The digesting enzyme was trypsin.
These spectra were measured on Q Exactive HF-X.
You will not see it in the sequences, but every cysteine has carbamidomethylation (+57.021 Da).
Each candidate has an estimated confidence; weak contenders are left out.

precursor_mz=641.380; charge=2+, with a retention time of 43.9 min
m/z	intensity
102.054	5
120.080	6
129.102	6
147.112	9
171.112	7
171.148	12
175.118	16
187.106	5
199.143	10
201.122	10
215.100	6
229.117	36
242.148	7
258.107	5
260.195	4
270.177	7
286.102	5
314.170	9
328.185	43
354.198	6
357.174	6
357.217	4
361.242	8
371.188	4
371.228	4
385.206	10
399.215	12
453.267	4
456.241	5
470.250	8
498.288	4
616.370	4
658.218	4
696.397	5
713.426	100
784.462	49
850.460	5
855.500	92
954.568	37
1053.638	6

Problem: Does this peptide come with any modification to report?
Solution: None to report.

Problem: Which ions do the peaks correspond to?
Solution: 171.112 is int. VA | 171.148 is int. VV-CO | 175.118 is y1 | 187.106 is int. DV-CO | 199.143 is int. VV | 201.122 is a2 | 215.100 is int. DV | 229.117 is b2 | 242.148 is int. LQ | 270.177 is int. VVA | 314.170 is int. DVV | 328.185 is b3 | 357.217 is y6²⁺ | 385.206 is int. DVVA | 498.288 is b5 | 616.370 is y5 | 696.397 is y6-NH3 | 713.426 is y6 | 784.462 is y7 | 855.500 is y8 | 954.568 is y9 | 1053.638 is y10

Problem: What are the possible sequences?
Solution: LDVVAAPSILQR (secure, 99%)

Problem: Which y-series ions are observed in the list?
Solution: y1, y5, y6, y7, y8, y9 and y10.

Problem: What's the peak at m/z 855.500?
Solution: It is y8 at m/z 855.500: the last 8 residues (AAPSILQR), charge 1+.

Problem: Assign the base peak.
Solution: At m/z 713.426: y6, corresponding to the last 6 residues (PSILQR), charge 1+.